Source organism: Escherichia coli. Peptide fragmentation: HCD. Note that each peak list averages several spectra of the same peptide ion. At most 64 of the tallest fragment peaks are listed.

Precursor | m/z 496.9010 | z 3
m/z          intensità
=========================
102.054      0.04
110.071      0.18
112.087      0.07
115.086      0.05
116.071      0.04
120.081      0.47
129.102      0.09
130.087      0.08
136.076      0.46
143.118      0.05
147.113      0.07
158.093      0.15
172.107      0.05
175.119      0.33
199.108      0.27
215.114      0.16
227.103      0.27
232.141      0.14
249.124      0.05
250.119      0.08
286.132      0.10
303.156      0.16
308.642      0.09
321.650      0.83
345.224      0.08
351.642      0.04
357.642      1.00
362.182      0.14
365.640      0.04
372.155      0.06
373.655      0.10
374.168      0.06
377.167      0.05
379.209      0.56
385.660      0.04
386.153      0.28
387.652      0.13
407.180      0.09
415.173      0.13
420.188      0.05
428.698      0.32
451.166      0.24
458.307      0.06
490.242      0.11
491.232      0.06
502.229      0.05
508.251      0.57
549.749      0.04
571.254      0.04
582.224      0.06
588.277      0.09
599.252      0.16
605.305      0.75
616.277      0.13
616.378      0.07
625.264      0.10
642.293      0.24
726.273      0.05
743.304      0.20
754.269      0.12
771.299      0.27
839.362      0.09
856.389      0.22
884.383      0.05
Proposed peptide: NYLGIDGIPEFGR with a potassium ion in place of a proton (+37.956 Da); the site is not settled (prob. 0.80); NYLGIDGLPEFGR, carrying a potassium ion in place of a proton (+37.956 Da) at an undetermined site (prob. 0.20)
Marked peaks (top candidate):
102.054  immonium E
112.087  immonium R-NH3
120.081  immonium F
136.076  immonium Y
158.093  y1-NH3
175.119  y1
199.108  internal PE-CO
215.114  y2-NH3
227.103  internal PE
232.141  y2
250.119  a2
303.156  y5^2
362.182  y3-NH3
374.168  b3-NH3
379.209  y3
490.242  y4-H2O
508.251  y4
549.749  y10^2
588.277  y5-NH3
605.305  y5
856.389  a8
884.383  b8